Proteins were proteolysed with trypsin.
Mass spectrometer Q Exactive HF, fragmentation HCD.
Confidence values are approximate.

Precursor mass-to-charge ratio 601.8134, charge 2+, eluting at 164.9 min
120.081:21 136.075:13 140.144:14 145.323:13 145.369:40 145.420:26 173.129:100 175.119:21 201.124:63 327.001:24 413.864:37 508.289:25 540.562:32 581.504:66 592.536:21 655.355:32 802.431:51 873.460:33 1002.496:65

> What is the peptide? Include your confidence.
SLEAFFLYGR, probability 0.99

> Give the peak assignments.
173.129 is a2 | 1002.496 is y8 | 201.124 is b2 | 802.431 is y6 | 873.460 is y7 | 655.355 is y5 | 508.289 is y4 | 120.081 is imm(F) | 175.119 is y1 | 136.075 is imm(Y)

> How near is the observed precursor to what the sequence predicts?
Calc. m/z 601.8139, error -0.8 ppm.

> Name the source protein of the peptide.
Gem-associated protein 5 (GEMIN5, Q8TEQ6), residues 1275 to 1284.